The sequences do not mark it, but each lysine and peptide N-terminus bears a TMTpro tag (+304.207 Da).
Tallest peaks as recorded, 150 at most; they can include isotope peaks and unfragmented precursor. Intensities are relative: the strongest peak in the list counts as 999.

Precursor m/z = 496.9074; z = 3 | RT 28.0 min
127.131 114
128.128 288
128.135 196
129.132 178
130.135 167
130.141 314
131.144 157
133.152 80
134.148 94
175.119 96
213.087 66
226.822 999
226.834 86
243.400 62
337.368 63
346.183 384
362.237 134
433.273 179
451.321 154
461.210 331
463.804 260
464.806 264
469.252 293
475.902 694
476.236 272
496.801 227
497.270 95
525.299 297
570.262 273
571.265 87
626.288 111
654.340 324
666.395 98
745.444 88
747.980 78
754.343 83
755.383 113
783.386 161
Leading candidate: GYEEM[Oxidation]VNNGR
Confidence: 99%
Lower-ranked matches: none
Elemental formula: C55[13C]7H98N16[15N]2O22S
Calculated mass: 1487.6999 Da
Share of listed intensity explained: 37%
Backbone bonds with an ion: 6 of 9
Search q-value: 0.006
Residues the ladder does not order: M5-N7, N8-G9
Assigned peaks: 346.18 y3; 654.34 b3; 130.14 reporter; 525.30 b2; 128.13 reporter; 128.14 reporter; 129.13 reporter; 130.14 reporter; 783.39 b4; 131.14 reporter; 362.24 b1; 127.13 reporter; 175.12 y1; 134.15 reporter; 133.15 reporter

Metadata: Proteins were cut into peptides with trypsin. Spectrometer: Orbitrap Fusion Lumos.